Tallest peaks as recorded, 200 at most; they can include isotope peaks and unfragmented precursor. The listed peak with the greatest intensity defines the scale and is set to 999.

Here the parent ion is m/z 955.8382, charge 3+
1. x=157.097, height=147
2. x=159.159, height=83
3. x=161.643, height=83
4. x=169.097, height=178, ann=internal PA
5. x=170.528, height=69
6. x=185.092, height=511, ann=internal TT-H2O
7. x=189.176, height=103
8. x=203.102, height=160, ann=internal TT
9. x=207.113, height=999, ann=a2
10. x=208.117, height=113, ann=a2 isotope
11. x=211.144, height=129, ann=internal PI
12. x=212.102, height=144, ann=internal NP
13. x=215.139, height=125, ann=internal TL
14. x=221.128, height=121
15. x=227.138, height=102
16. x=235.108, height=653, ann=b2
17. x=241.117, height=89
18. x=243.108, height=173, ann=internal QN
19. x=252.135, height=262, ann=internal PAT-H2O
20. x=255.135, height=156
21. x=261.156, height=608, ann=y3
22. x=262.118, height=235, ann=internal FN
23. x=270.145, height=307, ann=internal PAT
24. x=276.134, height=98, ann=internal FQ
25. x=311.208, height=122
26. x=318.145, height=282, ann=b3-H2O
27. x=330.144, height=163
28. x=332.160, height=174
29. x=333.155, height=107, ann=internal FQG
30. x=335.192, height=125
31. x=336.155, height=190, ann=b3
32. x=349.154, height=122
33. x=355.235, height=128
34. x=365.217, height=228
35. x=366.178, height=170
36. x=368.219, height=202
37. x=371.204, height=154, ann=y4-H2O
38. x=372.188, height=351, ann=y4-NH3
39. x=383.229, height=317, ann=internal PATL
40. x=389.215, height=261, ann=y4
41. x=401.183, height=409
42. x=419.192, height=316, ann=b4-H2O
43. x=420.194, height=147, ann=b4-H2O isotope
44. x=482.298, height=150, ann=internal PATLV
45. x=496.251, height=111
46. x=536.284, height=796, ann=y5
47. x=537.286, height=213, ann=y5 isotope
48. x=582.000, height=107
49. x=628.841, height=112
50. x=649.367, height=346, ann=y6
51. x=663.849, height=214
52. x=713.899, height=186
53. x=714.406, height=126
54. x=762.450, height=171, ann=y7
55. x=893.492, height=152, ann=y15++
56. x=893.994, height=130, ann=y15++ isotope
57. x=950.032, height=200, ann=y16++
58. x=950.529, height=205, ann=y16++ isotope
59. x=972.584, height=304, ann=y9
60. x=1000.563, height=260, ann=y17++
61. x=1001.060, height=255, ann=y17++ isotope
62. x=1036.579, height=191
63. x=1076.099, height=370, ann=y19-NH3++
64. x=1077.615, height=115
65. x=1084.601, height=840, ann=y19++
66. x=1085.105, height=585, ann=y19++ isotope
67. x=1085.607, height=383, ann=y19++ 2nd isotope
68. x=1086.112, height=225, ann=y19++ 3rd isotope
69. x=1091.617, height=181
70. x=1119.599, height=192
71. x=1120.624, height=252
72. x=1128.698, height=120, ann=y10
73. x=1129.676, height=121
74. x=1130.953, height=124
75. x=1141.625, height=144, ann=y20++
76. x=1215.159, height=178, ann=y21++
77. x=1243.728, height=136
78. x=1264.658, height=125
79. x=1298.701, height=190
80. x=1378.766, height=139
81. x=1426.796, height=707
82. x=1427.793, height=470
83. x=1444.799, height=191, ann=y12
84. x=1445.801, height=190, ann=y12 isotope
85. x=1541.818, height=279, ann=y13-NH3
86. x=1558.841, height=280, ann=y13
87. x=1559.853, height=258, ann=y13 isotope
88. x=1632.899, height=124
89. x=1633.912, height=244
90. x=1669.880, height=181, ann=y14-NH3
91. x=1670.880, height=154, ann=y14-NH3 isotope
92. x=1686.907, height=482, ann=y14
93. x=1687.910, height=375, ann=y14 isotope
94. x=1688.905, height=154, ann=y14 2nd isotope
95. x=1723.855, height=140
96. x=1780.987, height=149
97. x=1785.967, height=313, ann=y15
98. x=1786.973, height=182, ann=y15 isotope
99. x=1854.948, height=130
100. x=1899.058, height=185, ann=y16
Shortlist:
1) AYTTFNPATLVQNW[+15.9949]NRPILIFQGGK (confidence 70%)
Observed mass: 2864.493 Da

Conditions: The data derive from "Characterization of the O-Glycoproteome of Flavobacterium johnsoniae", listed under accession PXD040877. The biological material was derived from Flavobacterium johnsoniae UW101. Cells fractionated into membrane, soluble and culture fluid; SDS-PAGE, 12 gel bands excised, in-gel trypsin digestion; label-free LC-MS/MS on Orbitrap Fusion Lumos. The protease used was trypsin. Instrument for these spectra: Orbitrap Fusion Lumos.